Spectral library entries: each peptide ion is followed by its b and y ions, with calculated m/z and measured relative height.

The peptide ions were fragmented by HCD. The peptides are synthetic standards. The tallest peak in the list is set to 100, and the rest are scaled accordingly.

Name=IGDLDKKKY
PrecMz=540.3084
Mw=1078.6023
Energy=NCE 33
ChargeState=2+
peak	mz	INTENSITY (%)	Ion
1	171.113	20	b2
2	182.081	25	y1
3	286.140	44	b3
4	310.176	28	y2
5	397.742	18	y6^2+
6	438.271	15	y3
7	449.771	54	b8^2+
8	455.256	23	y7^2+
9	483.766	100	y8^2+
10	514.251	15	b5
11	566.366	31	y4
12	642.346	8	b6
13	681.393	23	y5
14	770.441	17	b7
15	794.477	23	y6
16	898.536	5	b8
17	909.504	21	y7
18	966.525	68	y8
$$$$

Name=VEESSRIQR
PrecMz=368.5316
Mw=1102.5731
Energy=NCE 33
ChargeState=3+
peak	mz	INTENSITY (%)	Ion
1	175.119	41	y1
2	229.118	7	b2
3	286.685	3	y4^2+
4	303.178	13	y2
5	330.201	5	y5^2+
6	373.717	34	y6^2+
7	416.262	18	y3
8	438.238	67	y7^2+
9	502.760	100	y8^2+
10	746.427	1	y6
$$$$

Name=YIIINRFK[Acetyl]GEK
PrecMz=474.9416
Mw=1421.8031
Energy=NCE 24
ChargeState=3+
peak	mz	INTENSITY (%)	Ion
1	277.155	8	b2
2	460.751	3	y7^2+
3	517.293	15	y8^2+
4	573.835	100	y9^2+
5	574.335	50	b9^2+
6	630.377	15	y10^2+
$$$$

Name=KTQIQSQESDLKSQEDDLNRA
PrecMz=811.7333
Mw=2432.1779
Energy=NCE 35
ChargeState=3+
peak	mz	INTENSITY (%)	Ion
1	230.150	11	b2
2	246.156	8	y2
3	358.208	16	b3
4	360.199	13	y3
5	471.293	18	b4
6	473.283	61	y4
7	588.310	61	y5
8	599.351	11	b5
9	644.828	13	y11^2+
10	686.383	5	b6
11	702.342	5	y12^2+
12	703.337	32	y6
13	737.381	5	b13^2+
14	745.858	5	y13^2+
15	810.379	3	y14^2+
16	814.442	5	b7
17	832.380	34	y7
18	917.924	8	y16^2+
19	960.438	24	y8
20	981.954	5	y17^2+
21	1038.496	3	y18^2+
22	1047.470	100	y9
23	1094.522	8	b19^2+
24	1145.543	21	b10
25	1175.565	18	y10
26	1258.627	5	b11
27	1288.649	5	y11
$$$$

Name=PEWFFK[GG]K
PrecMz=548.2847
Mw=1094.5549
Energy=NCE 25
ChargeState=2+
peak	mz	INTENSITY (%)	Ion
1	147.113	11	y1
2	227.103	69	b2
3	389.251	11	y2
4	413.182	15	b3
5	435.237	5	y5^2+
6	536.319	21	y3
7	560.250	7	b4
8	683.388	36	y4
9	707.319	3	b5
10	869.467	100	y5
11	949.457	9	b6
12	998.509	32	y6
$$$$

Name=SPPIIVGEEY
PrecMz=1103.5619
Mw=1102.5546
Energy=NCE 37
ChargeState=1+
peak	mz	INTENSITY (%)	Ion
1	182.081	4	y1
2	185.092	55	b2
3	282.145	100	b3
4	311.124	1	y2
5	395.229	63	b4
6	508.313	27	b5
7	607.381	4	b6
8	1016.530	2	y9
$$$$

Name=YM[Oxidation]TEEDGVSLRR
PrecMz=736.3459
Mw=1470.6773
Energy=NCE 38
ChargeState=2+
peak	mz	INTENSITY (%)	Ion
1	175.119	55	y1
2	311.106	12	b2
3	344.217	100	y6^2+
4	401.730	13	y7^2+
5	412.154	5	b3
6	444.304	2	y3
7	466.251	15	y8^2+
8	530.773	13	y9^2+
9	531.336	13	y4
10	581.297	22	y10^2+
11	654.814	3	y11^2+
12	687.426	37	y6
13	802.453	5	y7
14	931.496	3	y8
15	1060.538	3	y9
16	1161.586	7	y10
$$$$

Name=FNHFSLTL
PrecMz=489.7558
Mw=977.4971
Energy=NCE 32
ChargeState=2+
peak	mz	INTENSITY (%)	Ion
1	132.102	100	y1
2	233.150	85	y2
3	262.119	4	b2
4	399.178	77	b3
5	424.208	8	b7^2+
6	546.246	36	b4
7	633.278	46	b5
8	746.362	28	b6
9	847.410	8	b7
$$$$

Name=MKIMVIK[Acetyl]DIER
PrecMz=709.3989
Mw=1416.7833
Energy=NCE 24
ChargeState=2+
peak	mz	INTENSITY (%)	Ion
1	175.119	7	y1
2	260.143	51	b2
3	304.162	5	y2
4	373.227	40	b3
5	417.246	10	y3
6	457.769	2	y7^2+
7	504.267	18	b4
8	532.273	14	y4
9	579.831	3	y9^2+
10	603.336	28	b5
11	643.879	24	y10^2+
12	702.378	33	y5
13	716.420	16	b6
14	815.462	61	y6
15	886.525	10	b7
16	914.531	48	y7
17	1001.552	7	b8
18	1045.571	88	y8
19	1114.636	4	b9
20	1158.655	100	y9
21	1243.679	6	b10
22	1286.750	3	y10
$$$$

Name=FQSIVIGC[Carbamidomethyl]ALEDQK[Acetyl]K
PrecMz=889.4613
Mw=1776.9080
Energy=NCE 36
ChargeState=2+
peak	mz	INTENSITY (%)	Ion
1	147.113	5	y1
2	276.134	100	b2
3	317.218	42	y2
4	363.166	52	b3
5	445.277	21	y3
6	476.250	6	b4
7	560.304	45	y4
8	575.319	2	b5
9	689.346	26	y5
10	802.430	20	y6
11	873.468	20	y7
12	1033.498	14	y8
13	1090.520	71	y9
14	1203.604	38	y10
15	1302.672	25	y11
16	1415.756	2	y12
17	1502.788	7	y13
$$$$

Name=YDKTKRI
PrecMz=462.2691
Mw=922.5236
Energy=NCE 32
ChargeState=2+
peak	mz	INTENSITY (%)	Ion
1	279.098	16	b2
2	288.203	7	y2
3	323.224	57	y5^2+
4	380.737	62	y6^2+
5	396.722	22	b6^2+
6	407.193	2	b3
7	416.298	24	y3
8	508.240	5	b4
9	517.346	100	y4
10	636.335	2	b5
11	645.441	65	y5
12	760.468	55	y6
$$$$

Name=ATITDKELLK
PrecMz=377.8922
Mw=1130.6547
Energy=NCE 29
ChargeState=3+
peak	mz	INTENSITY (%)	Ion
1	147.113	34	y1
2	173.092	25	b2
3	187.144	100	y3^2+
4	260.197	13	y2
5	315.713	4	y5^2+
6	373.226	9	y6^2+
7	373.281	12	y3
8	423.750	78	y7^2+
9	480.292	41	y8^2+
10	502.324	14	y4
11	530.816	20	y9^2+
12	630.419	23	y5
13	745.445	32	y6
14	759.388	1	b7
15	846.493	83	y7
$$$$